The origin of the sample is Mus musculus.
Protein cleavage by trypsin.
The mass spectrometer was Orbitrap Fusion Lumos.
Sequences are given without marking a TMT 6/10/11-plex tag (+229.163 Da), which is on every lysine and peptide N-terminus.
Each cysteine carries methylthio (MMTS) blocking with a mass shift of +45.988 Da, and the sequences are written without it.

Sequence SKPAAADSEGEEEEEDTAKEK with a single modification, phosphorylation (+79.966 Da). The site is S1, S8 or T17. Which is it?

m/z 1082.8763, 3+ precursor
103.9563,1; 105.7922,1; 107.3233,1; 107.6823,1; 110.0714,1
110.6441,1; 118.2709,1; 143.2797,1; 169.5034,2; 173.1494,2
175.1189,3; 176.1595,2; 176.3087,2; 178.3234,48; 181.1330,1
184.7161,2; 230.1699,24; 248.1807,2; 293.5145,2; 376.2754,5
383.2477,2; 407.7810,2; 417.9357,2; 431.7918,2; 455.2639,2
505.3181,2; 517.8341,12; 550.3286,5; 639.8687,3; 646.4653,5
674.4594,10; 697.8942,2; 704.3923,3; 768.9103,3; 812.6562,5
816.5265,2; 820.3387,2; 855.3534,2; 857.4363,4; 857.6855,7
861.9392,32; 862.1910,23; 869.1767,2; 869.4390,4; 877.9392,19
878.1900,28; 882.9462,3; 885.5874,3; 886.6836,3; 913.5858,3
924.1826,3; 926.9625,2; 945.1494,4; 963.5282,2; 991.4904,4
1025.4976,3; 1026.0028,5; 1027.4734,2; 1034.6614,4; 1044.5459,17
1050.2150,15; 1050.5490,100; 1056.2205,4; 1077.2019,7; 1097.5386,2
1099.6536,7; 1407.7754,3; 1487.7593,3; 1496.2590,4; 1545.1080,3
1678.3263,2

The site that agrees with b(7)++ at 550.3286, b(2) at 674.4594 and b(7) at 1099.6536 is S8 and not S1. S8 fits y(5)++ at 517.8341, y(8)++ at 704.3923 and y(5) at 1034.6614; the alternative, T17, fails to. The residue carrying it is S8: SKPAAADS(ph)EGEEEEEDTAKEK.

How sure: confident, 99%
Explained peaks: tag ion = 230.1699, y(1) = 376.2754, y(3)++ = 431.7918, y(2) = 505.3181, y(5)++ = 517.8341, b(7)++ = 550.3286, y(7)++ = 639.8687, a(2) = 646.4653, b(2) = 674.4594, y(8)++ = 704.3923, y(9)++ = 768.9103, a(5) = 885.5874, b(5) = 913.5858, y(14)-H3PO4++ = 1025.4976, y(14)-H3PO4++ 13C = 1026.0028, y(5) = 1034.6614, precursor-H3PO4+++ = 1050.2150, precursor-NH3+++ = 1077.2019, b(7) = 1099.6536, y(8) = 1407.7754